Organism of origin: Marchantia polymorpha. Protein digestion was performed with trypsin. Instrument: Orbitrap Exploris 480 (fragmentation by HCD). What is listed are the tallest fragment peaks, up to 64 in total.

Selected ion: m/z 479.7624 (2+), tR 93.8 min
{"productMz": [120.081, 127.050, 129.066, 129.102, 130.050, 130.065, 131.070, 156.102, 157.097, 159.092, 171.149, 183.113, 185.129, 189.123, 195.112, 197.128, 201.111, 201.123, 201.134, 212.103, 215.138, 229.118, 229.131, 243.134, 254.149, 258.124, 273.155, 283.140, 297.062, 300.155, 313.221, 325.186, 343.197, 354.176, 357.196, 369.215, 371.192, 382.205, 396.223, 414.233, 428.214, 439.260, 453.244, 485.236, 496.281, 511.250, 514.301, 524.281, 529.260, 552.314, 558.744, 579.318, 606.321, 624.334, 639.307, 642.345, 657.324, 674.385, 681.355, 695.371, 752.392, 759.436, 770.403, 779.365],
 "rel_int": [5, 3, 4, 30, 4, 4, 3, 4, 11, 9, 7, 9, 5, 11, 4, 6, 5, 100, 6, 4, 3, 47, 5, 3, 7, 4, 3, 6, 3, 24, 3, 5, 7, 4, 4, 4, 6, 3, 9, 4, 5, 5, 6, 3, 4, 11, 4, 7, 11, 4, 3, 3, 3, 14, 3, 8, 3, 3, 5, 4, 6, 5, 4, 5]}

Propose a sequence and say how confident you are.
DLAAGTLAGVA, 99%

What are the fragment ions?
129.066 is int AG | 129.102 is int GV-28 | 157.097 is int GV | 185.129 is int LA | 189.123 is y2 | 197.128 is int TL-18 | 201.123 is a2 | 215.138 is int TL | 229.118 is b2 | 300.155 is b3 | 343.197 is a4 | 371.192 is b4 | 428.214 is b5 | 511.250 is b6-18 | 529.260 is b6 | 624.334 is b7-18 | 642.345 is b7 | 695.371 is b8-18 | 752.392 is b9-18 | 770.403 is b9

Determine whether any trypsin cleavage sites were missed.
Count: 0.

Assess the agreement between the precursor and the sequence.
-3.0 ppm, based on a calculated m/z of 479.7638.

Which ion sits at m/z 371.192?
You are looking at b4 at m/z 371.192, which corresponds to the first 4 residues (DLAA), charge 1+.